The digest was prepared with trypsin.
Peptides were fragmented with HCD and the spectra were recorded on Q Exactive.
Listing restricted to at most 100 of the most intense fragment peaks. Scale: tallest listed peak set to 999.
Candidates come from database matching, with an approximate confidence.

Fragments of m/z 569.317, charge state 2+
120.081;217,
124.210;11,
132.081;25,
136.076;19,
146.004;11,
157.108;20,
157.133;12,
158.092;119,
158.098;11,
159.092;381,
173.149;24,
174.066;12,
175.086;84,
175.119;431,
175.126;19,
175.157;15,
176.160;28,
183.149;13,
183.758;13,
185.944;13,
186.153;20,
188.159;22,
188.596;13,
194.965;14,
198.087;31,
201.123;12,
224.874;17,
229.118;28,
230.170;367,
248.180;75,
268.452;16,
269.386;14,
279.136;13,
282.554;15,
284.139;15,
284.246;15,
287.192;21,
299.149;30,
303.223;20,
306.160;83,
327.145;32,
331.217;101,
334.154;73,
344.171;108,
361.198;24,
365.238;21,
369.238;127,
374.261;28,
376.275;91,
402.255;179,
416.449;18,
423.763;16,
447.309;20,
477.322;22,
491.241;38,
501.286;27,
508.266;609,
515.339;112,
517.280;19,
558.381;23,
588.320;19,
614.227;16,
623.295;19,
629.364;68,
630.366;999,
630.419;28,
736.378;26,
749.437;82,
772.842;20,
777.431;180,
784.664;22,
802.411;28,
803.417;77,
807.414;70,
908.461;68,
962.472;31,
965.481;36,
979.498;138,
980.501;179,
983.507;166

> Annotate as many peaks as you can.
| m/z | ion |
|---|---|
| 175.12 | y1 +R |
| 361.20 | y2 +W |
| 508.27 | y3 +F |
| 623.30 | y4 +D |
| 736.38 | y5 +L |
| 807.41 | y6 +A |
| 331.22 | b1 +(tmt)-T |
| 402.26 | b2 +A |
| 515.34 | b3 +L |
| 630.37 | b4 +D |
| 777.43 | b5 +F |
| 157.11 | y1-H2O |
| 158.09 | y1-NH3 |
| 344.17 | y2-NH3 |
| 491.24 | y3-NH3 |
| 303.22 | a1 |
| 374.26 | a2 |
| 749.44 | a5 |
| 201.12 | int LD-CO |
| 229.12 | int LD |
| 306.16 | int FW-CO |
| 334.15 | int FW |
| 120.08 | F immonium |
| 159.09 | W immonium |
| 230.17 | cleaved tag |

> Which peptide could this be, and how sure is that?
(tmt)-TALDFWR (prob. 0.99)

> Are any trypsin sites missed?
The peptide contains none.

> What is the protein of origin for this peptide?
Torsin-1B (TOR1B, O14657), residues 224 to 230.

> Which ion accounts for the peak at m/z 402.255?
The identity of the m/z 402.255 peak is b2: the first 2 residues (TA), charge 1+.